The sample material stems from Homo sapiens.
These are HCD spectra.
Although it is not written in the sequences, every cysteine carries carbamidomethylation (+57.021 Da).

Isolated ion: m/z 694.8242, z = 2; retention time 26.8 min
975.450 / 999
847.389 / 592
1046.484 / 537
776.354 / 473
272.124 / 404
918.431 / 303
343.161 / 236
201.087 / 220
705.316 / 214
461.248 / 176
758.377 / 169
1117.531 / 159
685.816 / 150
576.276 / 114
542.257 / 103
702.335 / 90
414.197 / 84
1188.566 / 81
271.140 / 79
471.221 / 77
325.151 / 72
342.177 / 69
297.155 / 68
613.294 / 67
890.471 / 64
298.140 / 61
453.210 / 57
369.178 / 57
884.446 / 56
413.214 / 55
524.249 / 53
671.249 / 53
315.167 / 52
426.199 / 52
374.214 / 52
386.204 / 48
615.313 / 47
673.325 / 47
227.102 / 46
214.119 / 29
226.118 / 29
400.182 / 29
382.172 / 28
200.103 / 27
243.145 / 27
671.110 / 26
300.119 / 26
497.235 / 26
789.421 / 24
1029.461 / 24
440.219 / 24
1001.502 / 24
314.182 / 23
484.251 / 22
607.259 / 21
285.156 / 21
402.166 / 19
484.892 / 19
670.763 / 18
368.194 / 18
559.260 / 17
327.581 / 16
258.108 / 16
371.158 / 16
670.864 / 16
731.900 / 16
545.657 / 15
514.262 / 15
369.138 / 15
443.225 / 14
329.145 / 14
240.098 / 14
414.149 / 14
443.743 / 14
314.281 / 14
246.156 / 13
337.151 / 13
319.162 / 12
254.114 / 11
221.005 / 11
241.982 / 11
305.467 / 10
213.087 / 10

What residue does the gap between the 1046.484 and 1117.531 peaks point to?
The difference is 71.047, which corresponds to alanine (A), residue mass 71.037.

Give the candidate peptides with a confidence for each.
AEAAAGAAAEDSGAAR
Est. probability: 99%

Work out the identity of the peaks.
200.103 int AAG; 201.087 b2; 214.119 int AAA; 246.156 y2; 254.114 b3-H2O; 271.140 int AAAG; 272.124 b3; 315.167 a4; 325.151 b4-H2O; 343.161 b4; 374.214 y4; 386.204 a5; 414.197 b5; 443.225 a6; 453.210 b6-H2O; 461.248 y5; 471.221 b6; 514.262 a7; 524.249 b7-H2O; 542.257 b7; 559.260 y13++; 576.276 y6; 613.294 b8; 685.816 precursor-H2O++; 705.316 y7; 776.354 y8; 847.389 y9; 918.431 y10; 975.450 y11; 1029.461 y12-NH3; 1046.484 y12; 1117.531 y13; 1188.566 y14

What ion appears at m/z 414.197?
m/z 414.197 represents b5, namely the first 5 residues (AEAAA), charge 1+.

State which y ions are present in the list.
y2, y4, y5, y6, y7, y8, y9, y10, y11, y12, y13 and y14.

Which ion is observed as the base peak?
m/z 975.450 = y11; the last 11 residues (GAAAEDSGAAR), charge 1+.